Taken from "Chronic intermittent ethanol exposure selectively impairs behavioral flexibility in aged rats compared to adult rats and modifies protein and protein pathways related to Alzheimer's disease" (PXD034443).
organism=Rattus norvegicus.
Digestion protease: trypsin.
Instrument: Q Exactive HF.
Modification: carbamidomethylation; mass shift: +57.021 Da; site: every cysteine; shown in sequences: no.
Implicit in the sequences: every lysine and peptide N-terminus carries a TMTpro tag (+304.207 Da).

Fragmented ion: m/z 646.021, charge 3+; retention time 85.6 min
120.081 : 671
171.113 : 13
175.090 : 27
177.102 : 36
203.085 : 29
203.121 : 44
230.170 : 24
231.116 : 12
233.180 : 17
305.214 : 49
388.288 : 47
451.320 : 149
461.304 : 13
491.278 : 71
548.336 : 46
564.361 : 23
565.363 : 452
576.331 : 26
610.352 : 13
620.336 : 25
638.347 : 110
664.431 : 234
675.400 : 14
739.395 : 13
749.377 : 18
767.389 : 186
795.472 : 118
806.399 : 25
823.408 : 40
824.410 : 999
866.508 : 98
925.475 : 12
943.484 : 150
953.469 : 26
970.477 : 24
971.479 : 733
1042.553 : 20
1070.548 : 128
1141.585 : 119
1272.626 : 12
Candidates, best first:
  GEFEGFVAMVNK (0.99)
Modifications: only the fixed ones
Bond coverage: 10 of 11
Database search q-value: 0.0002
Precursor neutral mass: 1935.041 Da
Stretches of unproven order: G1-E2
Fragment matches:
120.081 imm. F
171.113 VA internal
175.090 AM-CO internal
203.085 AM internal
203.121 MV-CO internal
231.116 MV internal
305.214 cleaved tag
451.320 y1
491.278 b2
548.336 y2-NH3
565.363 y2
610.352 a3
620.336 b3-H2O
638.347 b3
664.431 y3
739.395 a4
749.377 b4-H2O
767.389 b4
795.472 y4
806.399 b5-H2O
824.410 b5
866.508 y5
943.484 a6
953.469 b6-H2O
971.479 b6
1042.553 a7
1070.548 b7
1141.585 b8
1272.626 b9